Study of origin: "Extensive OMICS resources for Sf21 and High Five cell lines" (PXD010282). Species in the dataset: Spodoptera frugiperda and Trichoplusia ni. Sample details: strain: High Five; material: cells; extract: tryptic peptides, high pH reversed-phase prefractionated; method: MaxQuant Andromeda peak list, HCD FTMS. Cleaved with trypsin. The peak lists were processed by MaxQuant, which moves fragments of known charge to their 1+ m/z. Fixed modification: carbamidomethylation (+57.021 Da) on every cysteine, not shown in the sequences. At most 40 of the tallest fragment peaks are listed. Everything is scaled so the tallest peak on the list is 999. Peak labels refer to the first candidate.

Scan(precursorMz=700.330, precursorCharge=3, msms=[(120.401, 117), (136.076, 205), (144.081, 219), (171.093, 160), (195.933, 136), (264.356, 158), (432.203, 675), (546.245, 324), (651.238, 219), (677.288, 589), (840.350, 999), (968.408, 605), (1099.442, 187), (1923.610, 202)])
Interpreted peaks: y6 at 840.35, y3 at 432.20, y7 at 968.41, y5 at 677.29, y4 at 546.25, immonium Y at 136.08, y8 at 1099.44
Possible identities:
  LTTELIQNSMQYMNPCR, 90%
Calculated monoisotopic mass: 2097.9646 Da | Bond coverage: 6 of 16 | Precursor neutral mass: 2097.968 Da | Order not fixed by the main ion series: L1-S9, P15-R17